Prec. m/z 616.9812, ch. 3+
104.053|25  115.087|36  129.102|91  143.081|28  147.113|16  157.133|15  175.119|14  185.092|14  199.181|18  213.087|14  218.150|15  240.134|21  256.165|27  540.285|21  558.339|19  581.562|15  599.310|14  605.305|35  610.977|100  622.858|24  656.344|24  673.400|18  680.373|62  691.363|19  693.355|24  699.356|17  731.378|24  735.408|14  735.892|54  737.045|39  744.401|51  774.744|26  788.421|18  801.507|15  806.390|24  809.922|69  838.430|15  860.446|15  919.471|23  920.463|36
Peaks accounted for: 175.119 y1 +R | 673.400 y5 | 558.339 y8^2 +WKK | 622.858 y9^2 +E | 680.373 y10^2 +D | 744.401 y11^2 +Q | 809.922 y12^2 +M | 540.285 y12^3 | 860.446 y13^2 +T | 735.892 y11-17^2 | 213.087 b2-18 | 610.977 precursor-18^3 | 104.053 immonium M
Call: ETMQDEWKKQKLER
Estimated confidence: 99%
PTMs: none | Elemental formula: C79H129N23O26S | Mass error: +1.0 ppm | Bond coverage: 8 of 13 | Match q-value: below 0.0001 | Protein's organism: Akkermansia muciniphila | Residues the ladder does not order: W7-K9, Q10-E13

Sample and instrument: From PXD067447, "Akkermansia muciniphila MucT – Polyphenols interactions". Species of origin: Akkermansia muciniphila ATCC BAA-835. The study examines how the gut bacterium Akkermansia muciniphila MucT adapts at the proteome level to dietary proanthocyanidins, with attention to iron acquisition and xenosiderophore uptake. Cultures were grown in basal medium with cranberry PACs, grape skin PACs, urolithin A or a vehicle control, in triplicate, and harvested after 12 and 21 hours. Sample conditions: strain: MucT (ATCC BAA-835); material: cells; medium: basal medium; treatment: vehicle control; time: 12 h. Proteins were cut into peptides with trypsin. MS2 spectra: HCD, acquired on Orbitrap Exploris 480.